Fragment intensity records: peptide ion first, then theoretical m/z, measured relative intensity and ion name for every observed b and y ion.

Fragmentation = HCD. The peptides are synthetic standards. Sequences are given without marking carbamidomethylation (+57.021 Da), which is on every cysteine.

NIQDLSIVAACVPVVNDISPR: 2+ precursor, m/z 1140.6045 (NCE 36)
175.119;11 "y1",
228.134;30 "b2",
272.172;19 "y2",
356.193;16 "b3",
359.204;17 "y3",
471.220;31 "b4",
472.288;72 "y4",
584.304;10 "b5",
587.315;10 "y5",
671.336;11 "b6",
701.358;14 "y6",
800.426;6 "y7",
996.547;100 "y9",
1095.616;20 "y10",
1255.646;52 "y11",
1326.683;59 "y12",
1397.721;92 "y13",
1496.789;60 "y14",
1609.873;17 "y15",
1696.905;29 "y16"

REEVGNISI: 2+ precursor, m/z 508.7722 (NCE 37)
132.102;18 "y1",
219.134;28 "y2",
286.151;3 "b2",
399.709;1 "b7++",
415.194;13 "b3",
514.262;11 "b4",
571.283;17 "b5",
685.326;100 "b6",
798.410;10 "b7",
885.442;5 "b8"

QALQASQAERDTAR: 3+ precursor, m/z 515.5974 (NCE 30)
175.119;6 "y1",
200.103;8 "b2",
309.670;4 "y5++",
313.187;10 "b3",
347.204;11 "y3",
374.191;2 "y6++",
409.709;5 "y7++",
462.231;2 "y4",
473.739;5 "y8++",
517.255;43 "y9++",
552.773;100 "y10++",
599.794;3 "b11++",
616.803;76 "y11++",
673.345;75 "y12++",
708.863;20 "y13++"

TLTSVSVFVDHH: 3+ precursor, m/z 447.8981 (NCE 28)
156.077;50 "y1",
215.139;49 "b2",
254.119;6 "y4++",
293.136;30 "y2",
316.187;7 "b3",
327.653;27 "y5++",
377.188;4 "y6++",
408.163;35 "y3",
420.704;14 "y7++",
470.238;14 "y8++",
502.287;5 "b5",
507.231;53 "y4",
513.754;7 "y9++",
564.278;28 "y10++",
589.319;5 "b6",
654.299;100 "y5",
688.388;4 "b7",
753.368;24 "y6",
840.400;57 "y7",
939.468;17 "y8",
1026.500;4 "y9"

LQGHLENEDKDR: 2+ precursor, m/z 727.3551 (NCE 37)
175.119;66 "y1",
242.150;18 "b2",
299.171;13 "b3",
418.241;57 "y3",
436.230;27 "b4",
533.268;17 "y4",
549.314;13 "b5",
578.273;41 "y9++",
606.784;26 "y10++",
662.310;49 "y5",
670.813;10 "y11++",
776.353;48 "y6",
905.396;89 "y7",
1018.480;100 "y8",
1155.539;13 "y9",
1212.560;62 "y10"

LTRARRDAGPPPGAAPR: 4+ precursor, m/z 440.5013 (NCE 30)
175.119;2 "y1",
207.627;2 "y4++",
272.172;5 "y2",
284.664;2 "y6++",
290.507;7 "b7+++",
314.186;1 "b8+++",
333.190;32 "y7++",
343.209;7 "y3",
365.544;100 "b10+++",
381.716;2 "y8++",
397.895;72 "b11+++",
414.246;14 "y4",
430.246;7 "b12+++",
435.257;3 "b7++",
449.253;6 "b13+++",
471.267;35 "y5",
472.932;3 "b14+++",
496.611;1 "b15+++",
499.286;8 "b9++",
547.812;4 "b10++",
549.305;2 "y16+++",
568.320;55 "y6",
596.339;1 "b11++",
665.373;6 "y7",
673.376;4 "b13++",
708.895;1 "b14++"

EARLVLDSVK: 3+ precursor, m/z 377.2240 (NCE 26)
147.113;30 "y1",
246.181;13 "y2",
281.166;9 "y5++",
333.213;38 "y3",
357.188;5 "b3",
448.240;100 "y4",
465.293;5 "y8++",
470.272;14 "b4",
500.811;9 "y9++",
561.324;92 "y5",
569.341;21 "b5",
660.393;4 "y6"